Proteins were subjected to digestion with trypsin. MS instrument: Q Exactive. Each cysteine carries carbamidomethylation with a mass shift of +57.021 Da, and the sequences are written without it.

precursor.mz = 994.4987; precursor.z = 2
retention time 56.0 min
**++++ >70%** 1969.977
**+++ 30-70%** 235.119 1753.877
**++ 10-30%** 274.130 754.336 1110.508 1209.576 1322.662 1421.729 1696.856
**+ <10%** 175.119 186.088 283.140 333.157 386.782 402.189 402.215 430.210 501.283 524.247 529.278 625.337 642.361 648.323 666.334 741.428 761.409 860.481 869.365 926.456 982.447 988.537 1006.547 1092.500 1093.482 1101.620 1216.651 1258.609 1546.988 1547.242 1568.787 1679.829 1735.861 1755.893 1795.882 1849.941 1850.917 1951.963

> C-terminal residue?
Arginine (R)

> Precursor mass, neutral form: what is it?
Taking the proton mass 1.00728 off the m/z and then multiplying by 2 gives 1986.983 Da.

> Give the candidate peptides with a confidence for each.
HPGQFVLVQLDTEYGER
How sure: 0.99

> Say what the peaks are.
1753.877: y15; 235.119: b2; 1322.662: y11; 754.336: y6; 274.130: b3-H2O; 1696.856: y14; 1209.576: y10; 1110.508: y9; 1421.729: y12; 524.247: y4; 283.140: int(PGQ); 1568.787: y13; 1216.651: b11-H2O; 982.447: y8; 430.210: int(PGQF); 1679.829: y14-NH3; 175.119: y1; 529.278: int(PGQFV); 1850.917: y16; 869.365: y7; 642.361: int(PGQFVL); 1093.482: y9-NH3; 988.537: b9-H2O; 860.481: b8-H2O; 1006.547: b9; 333.157: int(GQF); 648.323: b6-H2O; 402.189: b4-H2O; 1092.500: y9-H2O; 761.409: b7-H2O; 666.334: b6; 1735.861: y15-H2O; 186.088: int(GQ); 1101.620: b10-H2O; 1795.882: b16-H2O

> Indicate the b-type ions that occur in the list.
b2, b6 and b9.

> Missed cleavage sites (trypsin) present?
It has none.

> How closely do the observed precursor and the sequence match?
The theoretical value, m/z 994.4972, yields a relative error of +1.5 ppm.

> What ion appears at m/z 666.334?
The identity of the m/z 666.334 peak is b6: the first 6 residues (HPGQFV), charge 1+.